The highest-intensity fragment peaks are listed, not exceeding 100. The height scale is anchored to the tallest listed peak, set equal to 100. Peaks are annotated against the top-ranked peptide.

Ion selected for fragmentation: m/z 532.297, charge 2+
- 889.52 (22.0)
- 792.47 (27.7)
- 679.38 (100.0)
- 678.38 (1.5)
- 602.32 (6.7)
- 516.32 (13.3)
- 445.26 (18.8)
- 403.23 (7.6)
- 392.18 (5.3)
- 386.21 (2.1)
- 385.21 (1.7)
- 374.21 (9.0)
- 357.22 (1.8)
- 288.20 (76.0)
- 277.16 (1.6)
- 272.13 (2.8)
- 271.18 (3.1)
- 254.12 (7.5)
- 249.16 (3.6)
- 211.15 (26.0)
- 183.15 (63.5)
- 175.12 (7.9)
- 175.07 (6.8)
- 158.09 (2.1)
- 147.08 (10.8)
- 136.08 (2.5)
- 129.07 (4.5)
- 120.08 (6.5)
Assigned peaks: imm Y at 136.08 | a2 at 147.08 | y1-NH3 at 158.09 | b2 at 175.07 | y1 at 175.12 | int PI-CO at 183.15 | int PI at 211.15 | int IY-CO at 249.16 | b3-H2O at 254.12 | y2-NH3 at 271.18 | b3 at 272.13 | int IY at 277.16 | y2 at 288.20 | a4 at 357.22 | int PIY at 374.21 | b4 at 385.21 | y3-NH3 at 386.21 | int YID at 392.18 | y3 at 403.23 | y7++ at 445.26 | y4 at 516.32 | int PIYID at 602.32 | y5 at 679.38 | y6 at 792.47 | y7 at 889.52
What it could be:
1. SSPIYIDLR (0.99)
Formula: C48H78N12O15; Theoretical neutral mass: 1062.5710 Da; Intensity explained: 97%; Cleavages seen: 7 of 8; From protein: Uridine 5'-monophosphate synthase (UMPS, P11172); Species: Homo sapiens; Precursor neutral mass: 1062.579 Da; Residues the ladder does not order: none

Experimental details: The material is from Homo sapiens. These are HCD spectra.